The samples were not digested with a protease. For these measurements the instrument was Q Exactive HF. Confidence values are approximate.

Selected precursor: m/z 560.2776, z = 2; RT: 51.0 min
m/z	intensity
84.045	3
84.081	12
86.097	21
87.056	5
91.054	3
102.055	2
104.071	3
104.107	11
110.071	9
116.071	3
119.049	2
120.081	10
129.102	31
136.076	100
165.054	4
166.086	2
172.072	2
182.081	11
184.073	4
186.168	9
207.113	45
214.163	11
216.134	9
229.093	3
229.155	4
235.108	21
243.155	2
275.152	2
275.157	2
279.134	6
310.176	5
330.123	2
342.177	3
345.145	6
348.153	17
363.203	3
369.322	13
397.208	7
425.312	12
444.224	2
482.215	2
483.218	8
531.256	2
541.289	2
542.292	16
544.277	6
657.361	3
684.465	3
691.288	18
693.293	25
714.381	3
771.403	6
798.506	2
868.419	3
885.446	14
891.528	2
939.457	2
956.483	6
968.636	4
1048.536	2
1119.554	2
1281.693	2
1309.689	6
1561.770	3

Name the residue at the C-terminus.
Tyrosine, symbol Y.

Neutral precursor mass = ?
Using (m/z − 1.00728) × 2, the mass is 1118.541 Da.

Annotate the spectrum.
m/z 182.08: y(1)
m/z 310.18: y(2)
m/z 397.21: y(3)
m/z 544.28: y(4)
m/z 657.36: y(5)
m/z 714.38: y(6)
m/z 771.40: y(7)
m/z 885.45: y(8)
m/z 956.48: y(9)
m/z 235.11: b(2)
m/z 868.42: y(8)-17
m/z 939.46: y(9)-17
m/z 207.11: a(2)
m/z 1119.55: precursor
m/z 172.07: int. NG
m/z 216.13: int. SK
m/z 229.09: int. NGG
m/z 342.18: int. NGGL
m/z 363.20: int. FSK
m/z 84.08: imm. K-17
m/z 86.10: imm. L/I
m/z 87.06: imm. N
m/z 120.08: imm. F
m/z 136.08: imm. Y

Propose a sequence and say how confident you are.
YANGGLFSKY
P(correct): 99%